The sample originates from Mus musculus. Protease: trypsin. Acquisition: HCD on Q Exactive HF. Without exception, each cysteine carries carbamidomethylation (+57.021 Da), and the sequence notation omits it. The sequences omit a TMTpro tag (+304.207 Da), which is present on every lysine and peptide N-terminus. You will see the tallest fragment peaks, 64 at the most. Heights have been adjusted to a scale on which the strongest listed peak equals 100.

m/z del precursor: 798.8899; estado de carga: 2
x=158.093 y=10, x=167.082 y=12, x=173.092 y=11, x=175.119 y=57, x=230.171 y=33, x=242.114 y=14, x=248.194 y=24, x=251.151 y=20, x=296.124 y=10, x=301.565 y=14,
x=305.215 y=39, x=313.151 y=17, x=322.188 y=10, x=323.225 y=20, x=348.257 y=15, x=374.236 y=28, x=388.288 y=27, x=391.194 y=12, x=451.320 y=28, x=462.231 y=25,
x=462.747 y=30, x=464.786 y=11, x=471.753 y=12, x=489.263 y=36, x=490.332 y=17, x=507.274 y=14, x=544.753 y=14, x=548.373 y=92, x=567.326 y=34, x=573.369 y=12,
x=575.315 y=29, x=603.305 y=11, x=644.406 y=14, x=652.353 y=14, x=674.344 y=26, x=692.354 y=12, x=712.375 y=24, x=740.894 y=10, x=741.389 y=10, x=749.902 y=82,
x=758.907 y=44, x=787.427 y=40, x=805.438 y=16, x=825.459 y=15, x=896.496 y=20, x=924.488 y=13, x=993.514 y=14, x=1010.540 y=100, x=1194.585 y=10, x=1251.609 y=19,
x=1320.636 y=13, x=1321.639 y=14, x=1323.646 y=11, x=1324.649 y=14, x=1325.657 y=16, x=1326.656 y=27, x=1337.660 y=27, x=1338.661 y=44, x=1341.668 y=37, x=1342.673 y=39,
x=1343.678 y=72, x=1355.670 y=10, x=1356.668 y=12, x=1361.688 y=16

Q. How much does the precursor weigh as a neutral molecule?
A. Subtract 1.00728 from the m/z and multiply the result by 2: 1595.765 Da.

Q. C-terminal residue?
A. Arginine (R).

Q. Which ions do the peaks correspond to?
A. 158.093 = y1-NH3+; 175.119 = y1+; 305.215 = cleaved tag; 322.188 = internal ALH; 391.194 = y3+; 462.231 = y4+; 462.747 = b6-H3PO4++; 489.263 = b2-H3PO4+; 575.315 = y5+; 603.305 = b3-H3PO4+; 674.344 = b4-H3PO4+; 712.375 = y6+; 749.902 = precursor-H3PO4++; 787.427 = b5-H3PO4+; 825.459 = y7+; 896.496 = y8+; 924.488 = b6-H3PO4+; 993.514 = y9-NH3+; 1010.540 = y9+

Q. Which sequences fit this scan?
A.
  S(+79.97)DNALHLASER: very high

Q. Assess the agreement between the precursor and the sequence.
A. Error in ppm: +1.4 (calculated m/z 798.8887).

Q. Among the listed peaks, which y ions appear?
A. y1, y3, y4, y5, y6, y7, y8 and y9.